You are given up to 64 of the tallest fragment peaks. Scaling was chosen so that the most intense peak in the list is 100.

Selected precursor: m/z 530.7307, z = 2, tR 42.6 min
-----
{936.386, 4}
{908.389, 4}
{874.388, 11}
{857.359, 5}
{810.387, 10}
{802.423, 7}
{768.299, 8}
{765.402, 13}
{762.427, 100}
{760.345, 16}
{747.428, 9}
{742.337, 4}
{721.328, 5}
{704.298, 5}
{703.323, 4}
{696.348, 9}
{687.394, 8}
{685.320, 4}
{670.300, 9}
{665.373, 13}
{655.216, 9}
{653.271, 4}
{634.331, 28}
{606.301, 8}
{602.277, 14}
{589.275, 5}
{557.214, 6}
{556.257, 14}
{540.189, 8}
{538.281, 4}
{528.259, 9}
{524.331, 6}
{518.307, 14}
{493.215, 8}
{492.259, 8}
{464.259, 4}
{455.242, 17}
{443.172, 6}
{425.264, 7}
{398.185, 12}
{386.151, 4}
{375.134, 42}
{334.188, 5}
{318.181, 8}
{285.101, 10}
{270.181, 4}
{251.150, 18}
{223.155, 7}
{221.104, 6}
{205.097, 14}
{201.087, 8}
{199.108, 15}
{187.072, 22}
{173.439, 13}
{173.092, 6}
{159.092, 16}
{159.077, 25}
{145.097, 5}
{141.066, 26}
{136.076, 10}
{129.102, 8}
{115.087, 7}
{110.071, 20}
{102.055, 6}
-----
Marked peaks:
| m/z | ion |
|---|---|
| 110.071 | Imm-H |
| 159.077 | a2 |
| 159.092 | Imm-W |
| 187.072 | b2 |
| 205.097 | y1 |
| 318.181 | y2 |
| 386.151 | internal-TM(+15.99)H |
| 398.185 | internal-M(+15.99)HL |
| 443.172 | internal-GTM(+15.99)H |
| 455.242 | y3 |
| 538.281 | y4-CH4SO |
| 602.277 | y4 |
| 696.348 | y6-CH4SO |
| 703.323 | y5 |
| 742.337 | y6-H2O |
| 760.345 | y6 |
| 810.387 | y7-CH4SO |
| 857.359 | y7-NH3 |
| 874.388 | y7 |
First choice: ADNGTM(+15.99)HLW 0.99
Elemental formula: C45H65N13O15S | Theoretical neutral mass: 1059.4444 Da | Precursor error: +2.3 ppm | Bonds covered: 7 of 8 | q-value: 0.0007 | Protein match: Pleiotropic regulator 1 (PLRG1, O43660) | Protein's organism: Homo sapiens | Order not fixed by the main ion series: A1-D2

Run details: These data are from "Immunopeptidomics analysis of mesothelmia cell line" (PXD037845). Taxon: Homo sapiens. The peptides went into the measurement without being digested by a protease. The peptides were measured on Orbitrap Fusion.